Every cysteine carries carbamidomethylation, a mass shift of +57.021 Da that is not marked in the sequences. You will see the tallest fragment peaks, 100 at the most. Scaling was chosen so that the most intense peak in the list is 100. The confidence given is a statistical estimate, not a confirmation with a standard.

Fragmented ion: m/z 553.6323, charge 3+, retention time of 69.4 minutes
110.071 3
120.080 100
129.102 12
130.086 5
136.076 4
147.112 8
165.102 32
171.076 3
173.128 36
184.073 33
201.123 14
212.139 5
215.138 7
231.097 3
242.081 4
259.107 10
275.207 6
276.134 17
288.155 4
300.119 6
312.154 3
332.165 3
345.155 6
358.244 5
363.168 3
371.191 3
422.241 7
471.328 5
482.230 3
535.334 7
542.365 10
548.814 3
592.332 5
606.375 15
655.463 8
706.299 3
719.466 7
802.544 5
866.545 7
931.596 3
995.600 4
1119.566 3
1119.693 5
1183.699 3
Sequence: FQSISTEFLALM[+15.9949]KK
Confidence: 99%
Other possibilities: none
Elemental formula: C76H123N17O22S
Theoretical neutral mass: 1657.8749 Da
Precursor mass error: +0.1 ppm
Cleavages seen: 9 of 13
Protein match: Cytoplasmic dynein 1 heavy chain 1 (DYNC1H1, Q14204)
Species: Homo sapiens
Order not fixed by the main ion series: F1-Q2, T6-L9
What each peak is:
y1 147.112
y2 275.207
y3 422.241
y4 535.334
y5 606.375
y9^2 548.814
y10^2 592.332
b2 276.134
b3 363.168
y1-H2O 129.102
y1-NH3 130.086
y3-CH4SO 358.244
y4-CH4SO 471.328
y5-CH4SO 542.365
b2-NH3 259.107
b3-H2O 345.155
int. SI-CO 173.128
int. SI 201.123
int. TE 231.097
int. SIS 288.155
int. ALM[+15.9949] 332.165
imm(F) 120.080

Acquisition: Organism of origin: Homo sapiens. Proteins were proteolysed with trypsin. Dissociation method: HCD.